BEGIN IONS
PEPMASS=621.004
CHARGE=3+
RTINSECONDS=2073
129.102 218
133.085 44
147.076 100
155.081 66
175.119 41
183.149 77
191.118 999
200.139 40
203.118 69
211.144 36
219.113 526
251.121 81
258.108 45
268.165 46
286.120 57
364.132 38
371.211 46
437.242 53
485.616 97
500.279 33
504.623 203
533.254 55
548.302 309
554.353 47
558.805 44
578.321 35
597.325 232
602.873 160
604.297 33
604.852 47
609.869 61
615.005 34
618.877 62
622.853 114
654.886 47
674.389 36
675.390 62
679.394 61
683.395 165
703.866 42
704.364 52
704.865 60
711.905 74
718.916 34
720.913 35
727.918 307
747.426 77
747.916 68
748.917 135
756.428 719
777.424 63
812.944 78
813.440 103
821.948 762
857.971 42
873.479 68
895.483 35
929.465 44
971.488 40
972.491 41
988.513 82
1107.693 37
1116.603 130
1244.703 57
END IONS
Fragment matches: 147.076 -> y2 | 155.081 -> internal-GP | 183.149 -> internal-PL-28 | 191.118 -> a2 | 200.139 -> internal-AK | 211.144 -> internal-PL | 219.113 -> b2 | 258.108 -> y3-18 | 268.165 -> internal-GPL | 286.120 -> internal-MGP | 437.242 -> y8^2 | 504.623 -> y14^3 | 533.254 -> y5 | 548.302 -> y15^3 | 558.805 -> y10^2 | 597.325 -> y16^3 | 604.297 -> y6 | 615.005 -> prec-18^3 | 622.853 -> y11^2 | 679.394 -> y12^2 | 718.916 -> y13-18^2 | 727.918 -> y13^2 | 747.426 -> y14-18^2 | 747.916 -> y14-17^2 | 756.428 -> y14^2 | 812.944 -> y15-18^2 | 813.440 -> y15-17^2 | 821.948 -> y15^2 | 857.971 -> b15^2 | 873.479 -> y8 | 895.483 -> y16^2 | 971.488 -> b9-17 | 972.491 -> b9-17 M+1 | 988.513 -> b9 | 1116.603 -> y10 | 1244.703 -> y11
Putative peptide: AFMGPLKKDRIAKEEGA [99%]
Modified residues: none; Molecular formula: C82H137N23O24S; Theoretical neutral mass: 1859.9928 Da; Share of listed intensity explained: 75%; Backbone bonds with an ion: 11 of 16; Measured neutral mass: 1859.990 Da

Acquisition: Source species: Homo sapiens. Conditions of this sample: material: EBV-transformed B cell line, HLA-DQ peptidome. There was no protease digestion in this experiment. MS instrument: Q Exactive | fragmentation: HCD.